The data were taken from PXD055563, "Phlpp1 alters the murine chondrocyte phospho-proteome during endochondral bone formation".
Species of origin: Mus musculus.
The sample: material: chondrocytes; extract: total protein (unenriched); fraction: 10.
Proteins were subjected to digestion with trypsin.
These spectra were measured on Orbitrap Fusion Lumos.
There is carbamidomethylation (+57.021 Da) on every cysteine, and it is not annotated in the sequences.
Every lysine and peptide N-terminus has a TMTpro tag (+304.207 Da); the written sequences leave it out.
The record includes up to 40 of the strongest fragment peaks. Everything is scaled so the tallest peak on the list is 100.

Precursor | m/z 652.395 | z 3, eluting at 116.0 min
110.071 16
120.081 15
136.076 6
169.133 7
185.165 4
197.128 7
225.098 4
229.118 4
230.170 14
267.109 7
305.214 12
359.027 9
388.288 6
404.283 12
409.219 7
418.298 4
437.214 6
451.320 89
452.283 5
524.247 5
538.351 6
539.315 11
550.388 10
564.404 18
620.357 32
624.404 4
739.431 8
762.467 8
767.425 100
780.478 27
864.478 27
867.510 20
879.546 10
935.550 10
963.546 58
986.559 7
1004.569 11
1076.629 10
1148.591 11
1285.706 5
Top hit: VSEFPVIVESLK - near certain, 99%
Modifications: only the fixed ones; Molecular formula: C79[13C]14H153N15[15N]4O25; Matched intensity: 72%; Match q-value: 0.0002; Protein's organism: Mus musculus; Observed mass: 1954.163 Da
Fragment assignments:
110.071 16 unknown
120.081 15 imm F
136.076 6 unknown
169.133 7 int(PV-CO)
185.165 4 unknown
197.128 7 int(PV)
225.098 4 unknown
229.118 4 int(VE)
230.170 14 unknown
267.109 7 unknown
305.214 12 tag ion
359.027 9 unknown
388.288 6 unknown
404.283 12 b1
409.219 7 unknown
418.298 4 unknown
437.214 6 unknown
451.320 89 y1
452.283 5 unknown
524.247 5 unknown
538.351 6 unknown
539.315 11 unknown
550.388 10 unknown
564.404 18 y2
620.357 32 b3
624.404 4 unknown
739.431 8 a4
762.467 8 y4-H2O
767.425 100 b4
780.478 27 y4
864.478 27 b5
867.510 20 unknown
879.546 10 y5
935.550 10 a6
963.546 58 b6
986.559 7 unknown
1004.569 11 unknown
1076.629 10 b7
1148.591 11 unknown
1285.706 5 unknown